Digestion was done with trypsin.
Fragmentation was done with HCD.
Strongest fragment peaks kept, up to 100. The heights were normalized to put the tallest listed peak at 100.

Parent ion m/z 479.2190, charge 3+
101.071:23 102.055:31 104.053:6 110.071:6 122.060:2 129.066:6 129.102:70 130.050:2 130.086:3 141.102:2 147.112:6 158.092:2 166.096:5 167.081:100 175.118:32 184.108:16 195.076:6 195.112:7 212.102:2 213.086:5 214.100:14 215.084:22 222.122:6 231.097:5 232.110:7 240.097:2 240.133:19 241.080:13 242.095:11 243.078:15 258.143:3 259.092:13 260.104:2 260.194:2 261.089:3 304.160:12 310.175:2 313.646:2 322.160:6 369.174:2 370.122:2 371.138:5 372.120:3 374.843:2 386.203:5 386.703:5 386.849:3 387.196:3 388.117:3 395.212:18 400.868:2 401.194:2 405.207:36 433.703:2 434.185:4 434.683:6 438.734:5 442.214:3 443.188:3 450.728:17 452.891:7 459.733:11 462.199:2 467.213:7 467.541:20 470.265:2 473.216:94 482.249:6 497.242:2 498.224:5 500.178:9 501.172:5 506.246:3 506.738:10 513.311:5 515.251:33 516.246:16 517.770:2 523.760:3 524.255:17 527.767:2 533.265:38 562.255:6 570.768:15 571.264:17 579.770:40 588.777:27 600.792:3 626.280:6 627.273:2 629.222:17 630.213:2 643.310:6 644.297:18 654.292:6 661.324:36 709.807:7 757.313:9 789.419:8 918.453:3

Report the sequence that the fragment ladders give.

The precursor is at m/z 479.2190, its charge is 3+, and its neutral mass is 1434.635 Da.

y ions: C-terminus first, starting mass water plus a proton (19.018):
y1 175.118: +156.100 = R
y2 304.160: +129.042 = E
y3 405.207: +101.047 = T
y4 533.265: +128.058 = Q
y5 661.324: +128.059 = Q
y6 789.419: +128.095 = K
y7 918.453: +129.034 = E
From the last y ion up to MH+: 517.19 = an unread stretch

Combined: <gap 517.19>EKQQTER. These steps give only the mass of each gap.

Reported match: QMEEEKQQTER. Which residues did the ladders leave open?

Gap 517.19 -> QMEE (517.184)
Peptide mass: 1434.641 Da (calculated).

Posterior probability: 0.99
Marked peaks: 101.071 a1+, 102.055 immonium E, 104.053 immonium M, 158.092 y1-NH3+, 175.118 y1+, 213.086 internal TE-H2O, 231.097 internal TE, 232.110 a2+, 240.133 internal EK-H2O, 241.080 internal EE-H2O, 242.095 b2-H2O+, 243.078 b2-NH3+, 258.143 internal EK, 259.092 internal EE, 260.104 b2+, 261.089 internal ME, 304.160 y2+, 322.160 y5-H2O++, 371.138 b3-H2O+, 372.120 b3-NH3+, 386.203 y6-H2O++, 386.703 y6-NH3++, 387.196 y3-H2O+, 395.212 y6++, 405.207 y3+, 443.188 b7-H2O++, 450.728 y7-H2O++, 459.733 y7++, 473.216 parent-H2O+++, 500.178 b4-H2O+, 515.251 y4-H2O+, 524.255 y8++, 533.265 y4+, 579.770 y9-H2O++, 588.777 y9++, 629.222 b5-H2O+, 643.310 y5-H2O+, 644.297 y5-NH3+, 654.292 y10++, 661.324 y5+, 757.313 b6-H2O+, 789.419 y6+, 918.453 y7+